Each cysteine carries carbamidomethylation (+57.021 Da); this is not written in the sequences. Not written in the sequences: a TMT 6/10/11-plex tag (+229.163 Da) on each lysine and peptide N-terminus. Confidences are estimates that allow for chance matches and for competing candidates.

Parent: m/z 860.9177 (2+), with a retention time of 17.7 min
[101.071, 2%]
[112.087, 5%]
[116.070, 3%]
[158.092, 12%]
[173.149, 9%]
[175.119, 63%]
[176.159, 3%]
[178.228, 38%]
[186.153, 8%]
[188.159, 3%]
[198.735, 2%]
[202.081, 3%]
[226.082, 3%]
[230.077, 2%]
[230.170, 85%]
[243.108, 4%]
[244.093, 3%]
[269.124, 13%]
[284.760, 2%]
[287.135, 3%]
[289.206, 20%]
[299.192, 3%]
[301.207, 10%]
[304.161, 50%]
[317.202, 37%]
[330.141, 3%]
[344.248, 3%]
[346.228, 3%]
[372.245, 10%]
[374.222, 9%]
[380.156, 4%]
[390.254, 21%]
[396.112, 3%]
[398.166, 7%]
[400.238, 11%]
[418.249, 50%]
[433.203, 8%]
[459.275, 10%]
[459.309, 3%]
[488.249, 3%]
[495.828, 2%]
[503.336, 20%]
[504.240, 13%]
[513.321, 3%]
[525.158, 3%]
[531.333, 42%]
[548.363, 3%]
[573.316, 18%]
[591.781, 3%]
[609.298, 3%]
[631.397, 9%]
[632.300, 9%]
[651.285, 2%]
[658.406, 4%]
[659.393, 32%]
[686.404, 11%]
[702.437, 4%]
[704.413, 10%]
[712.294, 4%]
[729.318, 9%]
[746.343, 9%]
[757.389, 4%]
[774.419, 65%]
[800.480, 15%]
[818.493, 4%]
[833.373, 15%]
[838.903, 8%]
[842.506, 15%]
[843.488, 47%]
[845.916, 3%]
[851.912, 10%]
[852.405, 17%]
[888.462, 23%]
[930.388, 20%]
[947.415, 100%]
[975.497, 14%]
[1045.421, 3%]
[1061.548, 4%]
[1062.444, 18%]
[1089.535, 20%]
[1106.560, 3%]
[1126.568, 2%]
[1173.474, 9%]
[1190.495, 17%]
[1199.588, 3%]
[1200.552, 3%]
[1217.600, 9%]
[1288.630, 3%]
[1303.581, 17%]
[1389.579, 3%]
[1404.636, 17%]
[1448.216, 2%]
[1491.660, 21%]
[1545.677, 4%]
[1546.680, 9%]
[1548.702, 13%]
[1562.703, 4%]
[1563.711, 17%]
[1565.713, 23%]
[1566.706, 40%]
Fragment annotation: y1 = 175.12, y2 = 304.16, y3 = 433.20, y4 = 504.24, y5 = 632.30, y6 = 746.34, y7 = 833.37, y8 = 947.42, y9 = 1062.44, y10 = 1190.50, y11 = 1303.58, y12 = 1404.64, b1 = 317.20, b2 = 418.25, b3 = 531.33, b4 = 659.39, b5 = 774.42, b6 = 888.46, b7 = 975.50, b8 = 1089.54, b9 = 1217.60, b10 = 1288.63, y1-17 = 158.09, y2-17 = 287.14, y6-17 = 729.32, y8-17 = 930.39, y9-17 = 1045.42, y10-17 = 1173.47, b2-18 = 400.24, b3-18 = 513.32, b5-17 = 757.39, b9-18 = 1199.59, a1 = 289.21, a2 = 390.25, a3 = 503.34, a4 = 631.40, a8 = 1061.55, precursor-18^2 = 851.91, precursor-17^2 = 852.41, internal NS = 202.08, internal DN = 230.08, internal NQ = 243.11, internal QD = 244.09, internal SNQ = 330.14, imm Q = 101.07, imm R-17 = 112.09, whole tag = 230.17
Peptide: STLQDNSNQAEER
Conf.: confident
Formula: C65[13C]4H114N21[15N]O29; Calculated monoisotopic mass: 1719.8227 Da; Explained intensity: 67%; Backbone bonds with an ion: 12 of 12; Observed mass: 1719.821 Da; Stretches of unproven order: none

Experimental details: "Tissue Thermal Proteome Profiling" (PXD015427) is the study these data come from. The sample under study is from Rattus norvegicus. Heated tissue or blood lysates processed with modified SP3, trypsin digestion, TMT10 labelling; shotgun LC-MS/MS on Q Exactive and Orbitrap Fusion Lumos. The peptides result from digestion with trypsin. Peptides were fragmented with HCD.